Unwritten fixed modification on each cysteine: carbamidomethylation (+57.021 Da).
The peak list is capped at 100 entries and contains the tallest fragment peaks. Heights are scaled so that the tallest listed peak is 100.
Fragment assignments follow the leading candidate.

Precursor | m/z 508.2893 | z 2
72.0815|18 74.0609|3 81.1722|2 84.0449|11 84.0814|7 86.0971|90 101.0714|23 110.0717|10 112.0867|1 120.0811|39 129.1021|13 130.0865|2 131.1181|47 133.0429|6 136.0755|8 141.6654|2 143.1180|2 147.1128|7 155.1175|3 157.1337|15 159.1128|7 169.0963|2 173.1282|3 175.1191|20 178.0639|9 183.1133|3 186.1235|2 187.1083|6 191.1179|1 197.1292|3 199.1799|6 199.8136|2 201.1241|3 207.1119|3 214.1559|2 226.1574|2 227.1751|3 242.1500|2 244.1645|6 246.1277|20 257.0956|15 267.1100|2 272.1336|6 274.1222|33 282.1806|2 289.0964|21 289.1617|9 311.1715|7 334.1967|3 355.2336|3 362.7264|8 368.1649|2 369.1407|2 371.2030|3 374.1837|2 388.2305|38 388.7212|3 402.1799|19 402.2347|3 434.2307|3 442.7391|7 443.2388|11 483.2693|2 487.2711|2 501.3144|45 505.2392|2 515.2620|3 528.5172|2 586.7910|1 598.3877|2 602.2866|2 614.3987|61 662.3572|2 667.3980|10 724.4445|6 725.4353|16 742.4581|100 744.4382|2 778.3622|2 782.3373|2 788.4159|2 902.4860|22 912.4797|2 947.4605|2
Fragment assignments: y6+ = 742.4581, immonium L/I = 86.0971, y5+ = 614.3987, y4+ = 501.3144, y3+ = 388.2305, b2+ = 274.1222, immonium Q = 101.0714, y7+ = 902.4860, internal-CQ = 289.0964, a2+ = 246.1277, y1+ = 175.1191, b3+ = 402.1799, immonium V = 72.0815, y6-NH3+ = 725.4353, immonium Q-NH3 = 84.0449, y7-NH3++ = 443.2388, y2+ = 289.1617, immonium C(cam) = 133.0429, internal-LI-CO = 199.1799, y2-NH3+ = 272.1336, internal-QLI = 355.2336, b4+ = 515.2620, internal-LI = 227.1751, y3-NH3+ = 371.2030, internal-QL = 242.1500, a4+ = 487.2711, internal-QL-CO = 214.1559, a3+ = 374.1837, immonium R-NH3 = 112.0867
Rank 1: LCQLIVNR - 0.99
Modified residues: only the fixed ones
Elemental formula: C43H78N14O12S
Share of listed intensity explained: 66%
Bonds covered: 7 of 7
Source protein: Elongation factor 3 (SMACR_03040, A0A8S8ZNZ7)
Precursor neutral mass: 1014.564 Da
Order taken from the database: none

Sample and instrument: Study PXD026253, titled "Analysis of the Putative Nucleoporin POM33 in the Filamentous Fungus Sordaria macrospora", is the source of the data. Sample: Sordaria macrospora. The sample: material: mycelium; medium: biomalt maize medium (BMM), liquid; time: 3 days growth; extract: anti-TagRFP-T pulldown, in-gel tryptic digest. Protease for the digest: trypsin. Mass spectrometer used: Q Exactive HF. Peaks come from MaxQuant's processed lists, in which most multiply charged fragments are given as 1+.